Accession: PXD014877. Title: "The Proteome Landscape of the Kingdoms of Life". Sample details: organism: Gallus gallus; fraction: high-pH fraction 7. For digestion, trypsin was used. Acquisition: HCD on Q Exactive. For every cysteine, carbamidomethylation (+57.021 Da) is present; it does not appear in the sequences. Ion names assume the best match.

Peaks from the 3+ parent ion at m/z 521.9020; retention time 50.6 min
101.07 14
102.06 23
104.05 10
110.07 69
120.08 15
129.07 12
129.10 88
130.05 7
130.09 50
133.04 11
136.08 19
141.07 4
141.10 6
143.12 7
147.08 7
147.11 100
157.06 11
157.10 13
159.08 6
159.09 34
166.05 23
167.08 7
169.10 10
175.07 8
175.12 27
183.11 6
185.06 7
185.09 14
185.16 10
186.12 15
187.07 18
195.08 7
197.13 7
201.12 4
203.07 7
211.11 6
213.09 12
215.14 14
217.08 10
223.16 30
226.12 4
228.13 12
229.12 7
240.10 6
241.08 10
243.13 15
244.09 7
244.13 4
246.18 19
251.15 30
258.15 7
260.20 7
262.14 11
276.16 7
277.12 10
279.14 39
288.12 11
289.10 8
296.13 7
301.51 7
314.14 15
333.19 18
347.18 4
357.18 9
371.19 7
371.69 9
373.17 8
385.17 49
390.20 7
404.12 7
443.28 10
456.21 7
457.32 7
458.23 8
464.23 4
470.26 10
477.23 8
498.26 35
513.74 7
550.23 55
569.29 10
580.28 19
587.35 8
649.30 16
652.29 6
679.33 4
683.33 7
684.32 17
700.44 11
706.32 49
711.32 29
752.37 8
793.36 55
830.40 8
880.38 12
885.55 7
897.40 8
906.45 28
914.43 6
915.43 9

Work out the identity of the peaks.
101.07: imm Q
102.06: imm E
129.10: y(1)-H2O
130.09: y(1)-NH3
133.04: imm C(cam)
147.11: y(1)
157.10: a(2)
167.08: b(2)-H2O
185.09: b(2)
244.13: y(2)-H2O
262.14: y(2)
288.12: internal-SEA
296.13: b(3)-H2O
314.14: b(3)
357.18: a(4)
371.19: internal-AIAD
373.17: y(3)-NH3
385.17: b(4)
390.20: y(3)
404.12: internal-CQD
470.26: a(5)
498.26: b(5)
550.23: y(4)
569.29: b(6)
649.30: y(5)
684.32: b(7)
706.32: y(6)
793.36: y(7)
880.38: y(8)
897.40: b(10)-H2O

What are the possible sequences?
#1 PSEAIADSSGVCQDK [99%]

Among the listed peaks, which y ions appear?
y1, y2, y3, y4, y5, y6, y7 and y8.

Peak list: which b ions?
b2, b3, b4, b5, b6 and b7.